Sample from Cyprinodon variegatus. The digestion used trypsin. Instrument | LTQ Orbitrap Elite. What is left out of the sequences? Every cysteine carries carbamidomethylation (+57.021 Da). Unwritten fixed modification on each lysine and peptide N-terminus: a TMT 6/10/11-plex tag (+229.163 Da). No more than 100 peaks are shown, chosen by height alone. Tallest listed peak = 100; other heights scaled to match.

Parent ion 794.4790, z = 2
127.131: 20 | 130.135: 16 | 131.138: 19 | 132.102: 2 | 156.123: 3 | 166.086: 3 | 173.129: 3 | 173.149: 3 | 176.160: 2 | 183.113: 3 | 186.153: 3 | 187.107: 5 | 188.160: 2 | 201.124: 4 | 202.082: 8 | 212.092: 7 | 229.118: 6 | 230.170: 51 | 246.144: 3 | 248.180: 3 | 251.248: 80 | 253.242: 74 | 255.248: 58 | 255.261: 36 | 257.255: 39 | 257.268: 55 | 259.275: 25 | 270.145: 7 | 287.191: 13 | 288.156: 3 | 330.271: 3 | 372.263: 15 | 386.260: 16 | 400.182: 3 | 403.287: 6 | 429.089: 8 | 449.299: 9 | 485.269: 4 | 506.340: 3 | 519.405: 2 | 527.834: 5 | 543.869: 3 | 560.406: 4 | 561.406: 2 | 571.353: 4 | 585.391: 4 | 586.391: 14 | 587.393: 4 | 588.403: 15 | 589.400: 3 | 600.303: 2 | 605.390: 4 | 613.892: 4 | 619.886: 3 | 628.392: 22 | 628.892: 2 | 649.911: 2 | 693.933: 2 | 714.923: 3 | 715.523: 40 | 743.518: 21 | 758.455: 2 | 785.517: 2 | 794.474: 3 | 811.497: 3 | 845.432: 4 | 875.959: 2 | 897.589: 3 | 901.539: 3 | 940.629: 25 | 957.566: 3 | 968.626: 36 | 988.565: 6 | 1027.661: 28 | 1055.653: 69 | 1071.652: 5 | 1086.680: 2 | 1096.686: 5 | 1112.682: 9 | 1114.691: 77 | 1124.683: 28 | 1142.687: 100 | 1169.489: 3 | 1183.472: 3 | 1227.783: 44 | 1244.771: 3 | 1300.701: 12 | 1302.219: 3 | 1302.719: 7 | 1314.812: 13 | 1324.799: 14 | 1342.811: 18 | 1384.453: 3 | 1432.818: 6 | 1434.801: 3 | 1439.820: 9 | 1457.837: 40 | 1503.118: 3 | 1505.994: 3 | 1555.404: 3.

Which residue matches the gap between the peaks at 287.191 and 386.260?
With a residue mass of 99.068, valine (V) matches the gap of 99.069.

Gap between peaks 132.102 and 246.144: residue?
The gap comes to 114.042. The residue that fits is asparagine (N), residue mass 114.043.

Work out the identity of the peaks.
mz,ion
127.131,reporter ion
130.135,reporter ion
131.138,reporter ion
132.102,y(1)
229.118,y(2)-NH3
230.170,cleaved tag
246.144,y(2)
270.145,internal-SSL-H2O
287.191,b(1)
288.156,internal-SSL
386.260,b(2)
400.182,internal-PGASS
619.886,b(9)-NH3²⁺
628.392,b(9)²⁺
628.892,b(9)²⁺ isotope
715.523,a(3)
743.518,b(3)
794.474,precursor²⁺
845.432,y(9)
897.589,b(5)
940.629,a(6)
968.626,b(6)
1027.661,a(7)
1055.653,b(7)
1114.691,a(8)
1124.683,b(8)-H2O
1142.687,b(8)
1314.812,a(10)
1324.799,b(10)-H2O
1342.811,b(10)
1439.820,b(11)-NH3

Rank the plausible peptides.
1) GVKPGASSLSNL: 0.99

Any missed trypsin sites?
Zero missed sites.